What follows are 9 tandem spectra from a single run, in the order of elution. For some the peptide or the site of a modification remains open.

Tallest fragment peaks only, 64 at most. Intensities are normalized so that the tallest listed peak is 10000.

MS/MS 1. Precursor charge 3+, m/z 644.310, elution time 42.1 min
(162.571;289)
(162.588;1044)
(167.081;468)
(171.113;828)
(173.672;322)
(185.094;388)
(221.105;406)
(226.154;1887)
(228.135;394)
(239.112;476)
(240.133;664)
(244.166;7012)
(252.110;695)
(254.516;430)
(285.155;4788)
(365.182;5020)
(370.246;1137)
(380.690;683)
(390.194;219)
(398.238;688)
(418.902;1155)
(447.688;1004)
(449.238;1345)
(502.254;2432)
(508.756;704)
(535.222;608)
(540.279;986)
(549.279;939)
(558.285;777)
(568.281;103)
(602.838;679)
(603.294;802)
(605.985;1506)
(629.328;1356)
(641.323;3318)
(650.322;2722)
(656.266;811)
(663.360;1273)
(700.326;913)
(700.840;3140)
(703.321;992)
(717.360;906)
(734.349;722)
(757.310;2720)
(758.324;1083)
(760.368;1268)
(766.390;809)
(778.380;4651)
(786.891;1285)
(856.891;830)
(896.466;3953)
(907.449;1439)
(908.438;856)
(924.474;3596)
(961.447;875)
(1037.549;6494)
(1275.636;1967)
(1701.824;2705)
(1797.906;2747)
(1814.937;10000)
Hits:
#1 LGNLQHNFIHTTGSS(ph)PK: 0.85
#2 LGNLQHNFIHTTGS(ph)SPK: 0.10
The peaks do not settle the modification site.
Backbone bonds with an ion: 11 of 16
Fragment annotation, assuming the first: b2 = 171.113 | y2-H2O = 226.154 | y2 = 244.166 | b3 = 285.155 | a4 = 370.246 | b7-NH3(2+) = 380.690 | b4 = 398.238 | y8(2+) = 447.688 | y6-H3PO4 = 558.285 | b11-H2O(2+) = 629.328 | y6 = 656.266 | b6 = 663.360 | y12(2+) = 703.321 | b13(2+) = 717.360 | y7 = 757.310 | b7-NH3 = 760.368 | b8-NH3 = 907.449 | b8 = 924.474 | b9 = 1037.549 | b11 = 1275.636

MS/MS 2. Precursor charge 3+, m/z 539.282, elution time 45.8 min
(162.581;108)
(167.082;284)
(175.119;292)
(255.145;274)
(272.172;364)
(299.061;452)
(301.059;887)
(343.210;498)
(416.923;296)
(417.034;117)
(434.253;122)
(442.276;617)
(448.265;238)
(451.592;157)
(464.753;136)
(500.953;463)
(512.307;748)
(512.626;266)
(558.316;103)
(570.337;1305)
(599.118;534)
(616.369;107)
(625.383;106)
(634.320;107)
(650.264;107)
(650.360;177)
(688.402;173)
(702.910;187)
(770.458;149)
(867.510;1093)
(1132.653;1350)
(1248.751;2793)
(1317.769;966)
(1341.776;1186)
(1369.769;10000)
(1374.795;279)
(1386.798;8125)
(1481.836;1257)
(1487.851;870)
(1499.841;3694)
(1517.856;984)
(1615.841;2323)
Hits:
#1 (ac)-ASS(ph)PKRPSLGAVAPR: 0.85
#2 (ac)-AS(ph)SPKRPSLGAVAPR: 0.10
The peaks do not settle the modification site.
Backbone bonds with an ion: 9 of 14
Fragment annotation, assuming the first: y1 = 175.119 | y2-NH3 = 255.145 | y2 = 272.172 | y3 = 343.210 | y12(3+) = 416.923 | y9(2+) = 434.253 | y4 = 442.276 | y10(2+) = 512.307 | y6 = 570.337 | y12-NH3(2+) = 616.369 | y14-H3PO4(2+) = 702.910 | y8 = 770.458 | y9 = 867.510 | y12 = 1248.751 | y13-H3PO4 = 1317.769 | parent = 1615.841

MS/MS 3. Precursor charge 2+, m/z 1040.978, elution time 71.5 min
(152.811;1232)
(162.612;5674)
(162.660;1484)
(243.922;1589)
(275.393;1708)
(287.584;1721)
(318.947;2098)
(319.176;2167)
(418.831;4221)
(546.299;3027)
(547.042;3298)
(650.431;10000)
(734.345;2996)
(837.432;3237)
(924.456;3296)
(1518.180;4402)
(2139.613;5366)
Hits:
#1 AVSQQTS(ph)FDLSGPHNLSGR: 0.30
#2 AVSQQT(ph)SFDLSGPHNLSGR: 0.15
#3 AVS(ph)QQTSFDLSGPHNLSGR: 0.10
#4 AVSQQTSFDLS(ph)GPHNLSGR: 0.05
The peaks do not settle the modification site.
Fragment annotation, assuming the first: y3 = 319.176 | y5 = 546.299 | y8 = 837.432 | y9 = 924.456

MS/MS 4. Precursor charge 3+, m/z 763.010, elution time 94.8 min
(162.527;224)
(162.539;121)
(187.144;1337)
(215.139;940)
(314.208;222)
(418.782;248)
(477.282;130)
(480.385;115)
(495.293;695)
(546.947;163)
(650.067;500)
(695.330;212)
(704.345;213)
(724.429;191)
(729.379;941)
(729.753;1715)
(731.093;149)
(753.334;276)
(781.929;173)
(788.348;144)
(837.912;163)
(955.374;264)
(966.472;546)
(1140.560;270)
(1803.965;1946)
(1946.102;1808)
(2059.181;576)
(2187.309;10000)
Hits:
#1 TLVLSTS(ph)PTS(ph)PC(cam)KEMPPGPK: 0.40
#2 TLVLS(ph)TSPTS(ph)PC(cam)KEMPPGPK: 0.25
#3 TLVLSTS(ph)PT(ph)SPC(cam)KEMPPGPK: 0.10
#4 TLVLST(ph)SPTS(ph)PC(cam)KEMPPGPK: 0.05
The peaks do not settle the modification site.
Fragment annotation, assuming the first: a2 = 187.144 | b2 = 215.139 | b3 = 314.208 | y5 = 495.293 | y13-H3PO4(2+) = 704.345 | y13(2+) = 753.334 | y10 = 1140.560

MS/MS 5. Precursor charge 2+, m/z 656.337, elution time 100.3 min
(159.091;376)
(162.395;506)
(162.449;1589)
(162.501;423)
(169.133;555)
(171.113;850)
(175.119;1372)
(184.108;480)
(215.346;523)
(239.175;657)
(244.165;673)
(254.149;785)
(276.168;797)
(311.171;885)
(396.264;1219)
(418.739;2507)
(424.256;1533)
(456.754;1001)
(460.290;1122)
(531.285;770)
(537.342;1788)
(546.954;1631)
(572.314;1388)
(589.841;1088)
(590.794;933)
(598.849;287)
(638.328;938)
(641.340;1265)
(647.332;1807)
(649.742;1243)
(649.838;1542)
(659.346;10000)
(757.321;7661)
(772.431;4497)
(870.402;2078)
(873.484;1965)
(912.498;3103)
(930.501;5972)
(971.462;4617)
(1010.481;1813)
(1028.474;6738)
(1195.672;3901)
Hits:
#1 LGLGTLSNS(ph)LTR: 0.90
#2 LGLGTLSNSLT(ph)R: 0.05
The peaks do not settle the modification site.
Backbone bonds with an ion: 7 of 11
Fragment annotation, assuming the first: b2 = 171.113 | y1 = 175.119 | y2 = 276.168 | b5-H2O = 424.256 | b6-H2O = 537.342 | y5-H3PO4 = 572.314 | y11-H2O(2+) = 590.794 | parent-H2O(2+) = 647.332 | y6-H3PO4 = 659.346 | y6 = 757.321 | y7-H3PO4 = 772.431 | y7 = 870.402 | y8-H3PO4 = 873.484 | y9-H3PO4 = 930.501 | y8 = 971.462 | y9-H2O = 1010.481 | y9 = 1028.474

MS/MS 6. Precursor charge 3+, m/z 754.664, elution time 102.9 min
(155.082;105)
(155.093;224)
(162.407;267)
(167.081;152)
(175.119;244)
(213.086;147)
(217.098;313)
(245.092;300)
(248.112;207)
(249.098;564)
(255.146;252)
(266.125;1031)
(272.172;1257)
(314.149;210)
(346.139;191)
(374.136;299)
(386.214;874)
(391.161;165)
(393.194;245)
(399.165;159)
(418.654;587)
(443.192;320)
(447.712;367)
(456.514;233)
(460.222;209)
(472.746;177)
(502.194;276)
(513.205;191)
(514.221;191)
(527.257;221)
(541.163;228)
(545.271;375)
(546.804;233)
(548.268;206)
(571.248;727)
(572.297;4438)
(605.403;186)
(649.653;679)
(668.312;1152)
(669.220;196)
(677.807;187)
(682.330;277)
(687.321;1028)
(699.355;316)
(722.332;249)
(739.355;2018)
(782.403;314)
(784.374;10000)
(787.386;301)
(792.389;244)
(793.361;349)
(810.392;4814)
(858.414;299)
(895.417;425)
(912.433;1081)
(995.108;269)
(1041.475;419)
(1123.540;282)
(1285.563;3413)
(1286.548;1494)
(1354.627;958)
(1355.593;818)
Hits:
#1 HQPSFAAAPS(ph)FEQPDWNPR: 0.99
Backbone bonds with an ion: 12 of 18
Fragment annotation: y1 = 175.119 | PD internal = 213.086 | b4-NH3(2+) = 217.098 | b2-H2O = 248.112 | b2-NH3 = 249.098 | y2-NH3 = 255.146 | b2 = 266.125 | y2 = 272.172 | y3 = 386.214 | PDW internal = 399.165 | y7-H2O(2+) = 447.712 | QPSF internal = 460.222 | PSFAAA internal = 545.271 | y4 = 572.297 | b6 = 668.312 | y11-H3PO4(2+) = 677.807 | y5 = 687.321 | b7-NH3 = 722.332 | b7 = 739.355 | y6 = 784.374 | b8-H2O = 792.389 | b8-NH3 = 793.361 | b8 = 810.392 | y7-NH3 = 895.417 | y7 = 912.433 | y8 = 1041.475 | b11-H3PO4 = 1123.540 | y11-H3PO4 = 1354.627

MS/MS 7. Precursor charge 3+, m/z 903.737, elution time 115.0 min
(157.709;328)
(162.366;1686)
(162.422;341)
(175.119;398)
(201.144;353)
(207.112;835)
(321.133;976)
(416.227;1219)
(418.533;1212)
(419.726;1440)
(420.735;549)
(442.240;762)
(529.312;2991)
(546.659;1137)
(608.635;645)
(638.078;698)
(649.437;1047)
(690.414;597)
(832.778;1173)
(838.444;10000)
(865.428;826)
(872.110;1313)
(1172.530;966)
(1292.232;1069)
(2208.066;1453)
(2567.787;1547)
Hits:
#1 SFNNSSSSDLQHWVTT(ph)PPDIPGSR: 0.25
#2 SFNNSSSSDLQHWVT(ph)TPPDIPGSR: 0.10
#3 S(ph)FNNSSSSDLQHWVTTPPDIPGSR: 0.05
The peaks do not settle the modification site.
Fragment annotation, assuming the first: y1 = 175.119 | a2 = 207.112 | y4 = 416.227 | y8(2+) = 419.726 | y5 = 529.312 | y8 = 838.444 | y21-NH3(2+) = 1172.530

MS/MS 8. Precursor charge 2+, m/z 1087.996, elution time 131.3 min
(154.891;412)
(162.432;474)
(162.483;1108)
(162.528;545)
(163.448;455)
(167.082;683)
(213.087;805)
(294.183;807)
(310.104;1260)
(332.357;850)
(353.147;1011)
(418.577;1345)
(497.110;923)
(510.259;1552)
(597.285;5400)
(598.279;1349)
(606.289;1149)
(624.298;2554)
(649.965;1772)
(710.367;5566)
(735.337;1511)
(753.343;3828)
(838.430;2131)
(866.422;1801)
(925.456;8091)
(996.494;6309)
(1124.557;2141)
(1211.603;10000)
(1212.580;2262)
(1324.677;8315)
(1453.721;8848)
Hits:
#1 SAAS(ph)PDLELSQASQLSSEFK: 0.90
#2 S(ph)AASPDLELSQASQLSSEFK: 0.05
The peaks do not settle the modification site.
Backbone bonds with an ion: 11 of 19
Fragment annotation, assuming the first: PD internal = 213.087 | y2 = 294.183 | y4 = 510.259 | y5 = 597.285 | y11(2+) = 606.289 | b7-H3PO4 = 624.298 | y6 = 710.367 | b8-H3PO4 = 753.343 | y7 = 838.430 | b9-H3PO4 = 866.422 | y8 = 925.456 | y9 = 996.494 | y10 = 1124.557 | y11 = 1211.603 | y12 = 1324.677 | y13 = 1453.721

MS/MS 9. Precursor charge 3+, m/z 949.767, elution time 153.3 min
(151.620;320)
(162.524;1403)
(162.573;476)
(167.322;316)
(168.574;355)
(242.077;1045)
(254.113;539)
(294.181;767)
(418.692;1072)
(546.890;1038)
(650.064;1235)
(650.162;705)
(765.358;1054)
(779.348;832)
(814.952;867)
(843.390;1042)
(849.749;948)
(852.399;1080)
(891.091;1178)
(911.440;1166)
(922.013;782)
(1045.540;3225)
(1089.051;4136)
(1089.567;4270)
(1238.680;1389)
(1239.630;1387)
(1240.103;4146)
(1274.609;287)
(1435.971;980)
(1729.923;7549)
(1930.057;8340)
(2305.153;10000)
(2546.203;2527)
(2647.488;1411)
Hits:
#1 TT(ph)SGDESC(cam)SLTSFRPATLTVTNFFK: 0.35
#2 TTS(ph)GDESC(cam)SLTSFRPATLTVTNFFK: 0.30
#3 T(ph)TSGDESC(cam)SLTSFRPATLTVTNFFK: 0.25
The peaks do not settle the modification site.
Fragment annotation, assuming the first: y2 = 294.181 | y14(2+) = 814.952 | y16(2+) = 922.013 | y18(2+) = 1045.540 | y19(2+) = 1089.051 | y11 = 1238.680 | y23-NH3(2+) = 1274.609 | y15 = 1729.923 | y17 = 1930.057

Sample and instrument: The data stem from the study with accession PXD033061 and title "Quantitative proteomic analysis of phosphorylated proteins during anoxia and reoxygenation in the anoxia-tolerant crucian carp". The sample was sourced from Carassius carassius. The proteins were cleaved with trypsin. Instrument for these spectra: Q Exactive.